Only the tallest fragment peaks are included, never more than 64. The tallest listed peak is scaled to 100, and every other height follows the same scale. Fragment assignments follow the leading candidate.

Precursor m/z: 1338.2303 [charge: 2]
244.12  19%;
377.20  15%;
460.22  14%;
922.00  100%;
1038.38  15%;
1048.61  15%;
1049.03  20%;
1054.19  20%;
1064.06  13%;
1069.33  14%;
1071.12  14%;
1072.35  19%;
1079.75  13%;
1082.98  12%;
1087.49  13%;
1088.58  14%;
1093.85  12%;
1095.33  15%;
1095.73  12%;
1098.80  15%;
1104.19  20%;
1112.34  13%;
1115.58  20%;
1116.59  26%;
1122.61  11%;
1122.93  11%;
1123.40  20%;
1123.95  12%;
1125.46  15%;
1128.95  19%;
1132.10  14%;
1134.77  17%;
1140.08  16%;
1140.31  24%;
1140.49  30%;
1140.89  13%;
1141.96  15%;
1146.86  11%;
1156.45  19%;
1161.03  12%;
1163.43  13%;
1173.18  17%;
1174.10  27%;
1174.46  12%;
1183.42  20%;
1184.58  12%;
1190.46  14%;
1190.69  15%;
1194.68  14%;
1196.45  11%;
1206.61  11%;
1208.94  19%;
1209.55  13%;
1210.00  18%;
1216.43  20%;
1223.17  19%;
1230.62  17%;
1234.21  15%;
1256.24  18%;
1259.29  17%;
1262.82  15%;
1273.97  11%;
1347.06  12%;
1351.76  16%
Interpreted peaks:
- 377.20: y3+ +TEK
- 460.22: b5-H2O+
- 1116.59: b11-H2O+
Peptide call: SVGAYLPAVFEEVLDVVNAVILTEK - toss-up

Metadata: This sample is of Sus scrofa domesticus origin. Sample conditions: strain: Large White x Landrace crossbred sows; time: day 6 after onset of estrus or insemination; method: Agilent 6550 Q-TOF, reversed-phase C18, positive ESI, auto MS/MS. Digestion protease: trypsin. Fragmentation: CID.